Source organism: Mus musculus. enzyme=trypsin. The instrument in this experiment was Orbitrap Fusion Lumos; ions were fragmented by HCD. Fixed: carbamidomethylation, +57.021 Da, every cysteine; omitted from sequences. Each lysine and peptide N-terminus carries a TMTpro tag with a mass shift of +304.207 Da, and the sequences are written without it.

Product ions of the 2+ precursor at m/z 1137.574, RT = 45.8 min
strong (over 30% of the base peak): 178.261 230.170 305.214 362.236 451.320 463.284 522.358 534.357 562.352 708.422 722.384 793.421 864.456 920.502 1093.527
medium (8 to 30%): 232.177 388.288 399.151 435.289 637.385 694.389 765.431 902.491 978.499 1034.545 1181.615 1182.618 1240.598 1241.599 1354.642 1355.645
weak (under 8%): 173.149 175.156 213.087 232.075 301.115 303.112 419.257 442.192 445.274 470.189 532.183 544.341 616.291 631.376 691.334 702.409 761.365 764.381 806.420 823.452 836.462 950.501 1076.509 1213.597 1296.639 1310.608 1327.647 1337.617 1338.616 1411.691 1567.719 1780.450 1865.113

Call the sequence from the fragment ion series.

From precursor m/z 1137.574 and charge 2+, the neutral mass comes to 2273.133 Da.

From a start of water plus a proton (19.018), the y ions read from the C-terminal end:
y1 451.320: +432.302 = K(+304.21)
y2 522.358: +71.038 = A
y3 637.385: +115.027 = D
y4 708.422: +71.037 = A
y5 823.452: +115.030 = D
y6 920.502: +97.050 = P
y7 1034.545: +114.043 = N
y8 1181.615: +147.070 = F
y9 1296.639: +115.024 = D
Whole peptide (MH+) minus the last y ion: 977.50 = a gap (residues unknown)

b ladder from the N-terminus, baseline proton = 1.007:
b1 362.236: +361.229 = G with the terminal +304.21
b2 463.284: +101.048 = T
b3 562.352: +99.068 = V
b4 722.384: +160.032 = C(+57.02)
b5 793.421: +71.037 = A
b6 864.456: +71.035 = A
b7 978.499: +114.043 = N
b8 1093.527: +115.028 = D
b9 1240.598: +147.071 = F
b10 1354.642: +114.044 = N

The matched peptide is GTVCAANDFNPDADAK, calculated mass 2273.124 Da.

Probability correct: 99%
Peak identities: 213.087 int PD, 232.075 int CA, 301.115 int AND, 303.112 int CAA, 305.214 cleaved tag, 362.236 b1, 399.151 int PDAD, 435.289 a2, 445.274 b2-H2O, 451.320 y1, 463.284 b2, 470.189 int PDADA, 522.358 y2, 534.357 a3, 544.341 b3-H2O, 562.352 b3, 637.385 y3, 694.389 a4, 708.422 y4, 722.384 b4, 765.431 a5, 793.421 b5, 806.420 y5-NH3, 823.452 y5, 836.462 a6, 864.456 b6, 902.491 y6-H2O, 920.502 y6, 950.501 a7, 978.499 b7, 1034.545 y7, 1076.509 b8-NH3, 1093.527 b8, 1181.615 y8, 1240.598 b9, 1241.599 b9 13C, 1296.639 y9, 1337.617 b10-NH3, 1338.616 b10-NH3 13C, 1354.642 b10, 1355.645 b10 13C